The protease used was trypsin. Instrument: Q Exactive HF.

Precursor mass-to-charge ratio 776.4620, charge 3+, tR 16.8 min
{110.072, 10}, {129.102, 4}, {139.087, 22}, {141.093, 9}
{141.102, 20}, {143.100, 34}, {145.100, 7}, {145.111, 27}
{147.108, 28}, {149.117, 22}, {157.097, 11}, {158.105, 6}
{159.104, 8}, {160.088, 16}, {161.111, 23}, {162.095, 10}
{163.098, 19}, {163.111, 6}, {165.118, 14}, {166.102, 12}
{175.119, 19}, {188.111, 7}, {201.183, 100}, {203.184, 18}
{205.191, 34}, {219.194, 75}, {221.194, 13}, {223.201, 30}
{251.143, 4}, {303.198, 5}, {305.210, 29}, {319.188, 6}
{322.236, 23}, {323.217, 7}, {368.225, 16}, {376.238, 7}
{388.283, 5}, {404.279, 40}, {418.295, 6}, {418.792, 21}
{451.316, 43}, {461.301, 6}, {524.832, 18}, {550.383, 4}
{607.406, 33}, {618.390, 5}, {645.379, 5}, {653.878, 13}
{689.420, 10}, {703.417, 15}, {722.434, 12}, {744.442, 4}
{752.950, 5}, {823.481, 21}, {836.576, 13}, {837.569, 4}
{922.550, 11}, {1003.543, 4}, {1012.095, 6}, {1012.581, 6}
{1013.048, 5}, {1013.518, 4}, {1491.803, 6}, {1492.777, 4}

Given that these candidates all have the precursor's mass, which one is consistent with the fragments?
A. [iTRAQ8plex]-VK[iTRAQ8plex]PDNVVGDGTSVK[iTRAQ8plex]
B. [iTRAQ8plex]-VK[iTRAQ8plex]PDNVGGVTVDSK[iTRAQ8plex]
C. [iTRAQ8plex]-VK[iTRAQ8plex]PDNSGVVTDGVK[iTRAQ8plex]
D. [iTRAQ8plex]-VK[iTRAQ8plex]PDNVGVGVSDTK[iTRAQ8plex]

C, that is, [iTRAQ8plex]-VK[iTRAQ8plex]PDNSGVVTDGVK[iTRAQ8plex].

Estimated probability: 99%
What each peak is:
- 305.210: tag ion
- 404.279: b1
- 418.792: b2++
- 451.316: y1
- 524.832: b4++
- 550.383: y2
- 607.406: y3
- 653.878: b7++
- 703.417: b8++
- 722.434: y4
- 744.442: b9-NH3++
- 752.950: b9++
- 823.481: y5
- 836.576: b2
- 922.550: y6
- 1491.803: y12